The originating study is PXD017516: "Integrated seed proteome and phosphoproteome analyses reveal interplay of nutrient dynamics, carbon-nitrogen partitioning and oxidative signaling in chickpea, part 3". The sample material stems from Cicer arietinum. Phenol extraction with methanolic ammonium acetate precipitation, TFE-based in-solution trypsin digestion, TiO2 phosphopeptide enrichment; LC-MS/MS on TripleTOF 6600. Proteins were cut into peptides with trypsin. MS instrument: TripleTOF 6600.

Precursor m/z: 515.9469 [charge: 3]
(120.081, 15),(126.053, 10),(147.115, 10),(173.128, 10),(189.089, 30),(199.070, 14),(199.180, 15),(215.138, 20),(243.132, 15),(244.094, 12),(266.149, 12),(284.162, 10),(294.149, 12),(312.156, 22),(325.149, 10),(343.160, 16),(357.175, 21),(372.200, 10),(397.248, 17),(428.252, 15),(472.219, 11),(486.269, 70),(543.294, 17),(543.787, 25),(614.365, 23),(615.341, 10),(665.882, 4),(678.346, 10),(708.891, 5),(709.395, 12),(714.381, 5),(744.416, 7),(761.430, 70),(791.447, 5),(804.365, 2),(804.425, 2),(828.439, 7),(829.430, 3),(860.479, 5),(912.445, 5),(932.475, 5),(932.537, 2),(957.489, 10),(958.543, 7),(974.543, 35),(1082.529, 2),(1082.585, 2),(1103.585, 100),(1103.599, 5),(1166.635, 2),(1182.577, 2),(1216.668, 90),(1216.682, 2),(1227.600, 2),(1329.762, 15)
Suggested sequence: ESLIENVFKPNQK
How sure: 99%
Mods: none
Molecular formula: C69H112N18O22
Calculated mass: 1544.8199 Da
Matched intensity: 74%
Bonds covered: 9 of 12
Protein match: Bifunctional dTDP-4-dehydrorhamnose 3,5-epimerase/dTDP-4-dehydrorhamnose reductase (LOC101505867, A0A1S2Z673)
Organism: Cicer arietinum
Observed mass: 1544.819 Da
Identified fragments: 120.081 [imm F], 147.115 [y1], 189.089 [a2], 199.070 [b2-H2O], 215.138 [internal-IE-CO], 243.132 [internal-IE], 244.094 [internal-EN], 312.156 [b3-H2O], 325.149 [internal-ENV-H2O], 343.160 [internal-ENV], 357.175 [internal-IEN], 486.269 [y4], 543.294 [y9-H2O²⁺], 543.787 [y9-NH3²⁺], 614.365 [y5], 708.891 [y12²⁺], 744.416 [y6-NH3], 761.430 [y6], 932.475 [b8], 974.543 [y8], 1103.585 [y9], 1216.668 [y10], 1329.762 [y11]